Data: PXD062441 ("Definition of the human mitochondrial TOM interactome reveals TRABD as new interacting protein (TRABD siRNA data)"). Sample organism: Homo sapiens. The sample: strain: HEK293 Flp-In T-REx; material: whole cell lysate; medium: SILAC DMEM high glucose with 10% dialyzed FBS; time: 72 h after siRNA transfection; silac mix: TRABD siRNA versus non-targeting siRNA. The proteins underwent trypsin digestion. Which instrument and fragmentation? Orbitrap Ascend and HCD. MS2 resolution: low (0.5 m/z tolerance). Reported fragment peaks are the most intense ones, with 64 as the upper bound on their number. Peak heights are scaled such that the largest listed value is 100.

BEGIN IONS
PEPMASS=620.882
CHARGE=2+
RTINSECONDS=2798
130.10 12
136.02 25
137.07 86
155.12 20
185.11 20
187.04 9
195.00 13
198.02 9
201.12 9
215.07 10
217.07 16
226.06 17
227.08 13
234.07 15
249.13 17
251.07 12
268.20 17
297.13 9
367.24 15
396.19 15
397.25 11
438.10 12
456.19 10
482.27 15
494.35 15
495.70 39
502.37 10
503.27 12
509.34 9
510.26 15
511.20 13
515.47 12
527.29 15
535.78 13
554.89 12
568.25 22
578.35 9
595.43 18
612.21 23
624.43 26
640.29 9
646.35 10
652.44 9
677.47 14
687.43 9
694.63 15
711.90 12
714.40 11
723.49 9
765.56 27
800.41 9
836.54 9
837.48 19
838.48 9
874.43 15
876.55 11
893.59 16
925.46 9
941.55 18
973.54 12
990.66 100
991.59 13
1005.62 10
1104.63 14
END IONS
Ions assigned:
155.12: y1 +K[Label:13C(6)15N(2)]
268.20: y2 +L
367.24: y3 +V
482.27: y4 +D
595.43: y5 +L
694.63: y6 +V
765.56: y7 +A
893.59: y8 +Q
990.66: y9 +P
495.70: y9++
1104.63: y10 +N
251.07: b2 +K[Label:13C(6)15N(2)]N
646.35: b6
874.43: b8 +LD
973.54: b9 +V
137.07: y1-H2O
578.35: y5-NH3
677.47: y6-NH3
876.55: y8-NH3
234.07: b2-NH3
991.59: y9 M+1
Assignment: K[Label:13C(6)15N(2)]NPQAVLDVLK[Label:13C(6)15N(2)]
P(correct): 0.99
Modifications: a heavy SILAC label on K1 and a heavy SILAC label on K11 | Calculated mass: 1239.7522 Da | Share of listed intensity explained: 46% | Bonds covered: 10 of 10 | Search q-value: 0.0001 | Precursor neutral mass: 1239.749 Da